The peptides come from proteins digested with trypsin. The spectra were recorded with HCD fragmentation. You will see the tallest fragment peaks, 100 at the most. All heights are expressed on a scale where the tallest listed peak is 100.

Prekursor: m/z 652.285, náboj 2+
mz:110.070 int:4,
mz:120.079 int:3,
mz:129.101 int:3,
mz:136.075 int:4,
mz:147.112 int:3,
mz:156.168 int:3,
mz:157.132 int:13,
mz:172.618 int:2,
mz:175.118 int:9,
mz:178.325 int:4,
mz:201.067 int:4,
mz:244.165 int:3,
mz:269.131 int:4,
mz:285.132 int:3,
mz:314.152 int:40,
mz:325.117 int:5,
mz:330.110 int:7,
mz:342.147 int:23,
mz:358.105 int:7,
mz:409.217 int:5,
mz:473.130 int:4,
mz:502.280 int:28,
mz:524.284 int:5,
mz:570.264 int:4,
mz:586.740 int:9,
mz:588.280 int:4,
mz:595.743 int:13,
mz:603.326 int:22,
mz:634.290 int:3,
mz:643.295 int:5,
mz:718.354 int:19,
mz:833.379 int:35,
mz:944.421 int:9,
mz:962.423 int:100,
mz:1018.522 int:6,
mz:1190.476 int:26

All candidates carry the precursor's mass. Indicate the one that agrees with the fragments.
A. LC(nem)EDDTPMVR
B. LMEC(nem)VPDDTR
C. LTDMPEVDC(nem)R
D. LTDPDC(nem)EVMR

Answer: A (LC(nem)EDDTPMVR). How many b and y ions match? 9 for A, 3 for B, 3 for C and 3 for D.

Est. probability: 0.99
Assignments: 175.118 y1, 502.280 y4, 603.326 y5, 718.354 y6, 833.379 y7, 962.423 y8, 1190.476 y9, 595.743 y9^2, 342.147 b2, 586.740 y9-H2O^2, 314.152 a2, 330.110 int C(nem)E-CO, 358.105 int C(nem)E, 473.130 int C(nem)ED